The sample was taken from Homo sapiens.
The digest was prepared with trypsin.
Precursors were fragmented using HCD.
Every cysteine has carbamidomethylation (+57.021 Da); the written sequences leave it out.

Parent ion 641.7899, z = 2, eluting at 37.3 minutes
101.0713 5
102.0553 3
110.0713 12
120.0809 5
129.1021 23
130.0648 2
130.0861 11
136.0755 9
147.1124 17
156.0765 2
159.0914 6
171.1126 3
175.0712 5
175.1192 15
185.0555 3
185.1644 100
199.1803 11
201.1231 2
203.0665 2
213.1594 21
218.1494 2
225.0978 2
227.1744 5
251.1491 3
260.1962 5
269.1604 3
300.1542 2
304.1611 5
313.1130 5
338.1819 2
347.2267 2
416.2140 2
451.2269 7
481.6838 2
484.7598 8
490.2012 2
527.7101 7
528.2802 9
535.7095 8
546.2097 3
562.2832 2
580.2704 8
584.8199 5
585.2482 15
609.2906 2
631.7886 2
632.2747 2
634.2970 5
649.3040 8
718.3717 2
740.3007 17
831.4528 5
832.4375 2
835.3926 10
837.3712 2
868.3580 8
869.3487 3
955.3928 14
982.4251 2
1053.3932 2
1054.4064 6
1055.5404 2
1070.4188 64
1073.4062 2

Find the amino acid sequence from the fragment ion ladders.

The precursor at m/z 641.7899 with charge 2+ has a neutral mass of 1281.565 Da.

Stepping through the y ions from the C-terminus, beginning from water plus a proton (19.018):
y1 175.1192: +156.1014 = R
y2 304.1611: +129.0419 = E
y3 451.2269: +147.0658 = F
y4 580.2704: +129.0435 = E
y5 740.3007: +160.0303 = C(+57.02)
y6 868.3580: +128.0573 = Q
y7 955.3928: +87.0348 = S
y8 1070.4188: +115.0260 = maybe D
Gap from the last y ion to MH+: 212.15 = a mass that would fit L/I + V

Reading, N- to C-terminus: {212.15}{115.0260}SQCEFER (unresolved stretches are given as masses).

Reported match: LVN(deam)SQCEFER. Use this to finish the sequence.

212.15 = LV (calculated 212.152)
115.0260 = N(deam) (calculated 115.027)
The peptide's calculated mass is 1281.566 Da.

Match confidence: 99%
Marked peaks:
101.0713: Imm-Q
102.0553: Imm-E
120.0809: Imm-F
175.0712: internal N(deam)S-CO
175.1192: y1+
185.0555: internal N(deam)S-H2O
185.1644: a2+
203.0665: internal N(deam)S
213.1594: b2+
304.1611: y2+
451.2269: y3+
535.7095: y8++
580.2704: y4+
585.2482: y9++
740.3007: y5+
868.3580: y6+
955.3928: y7+
1053.3932: y8-NH3+
1070.4188: y8+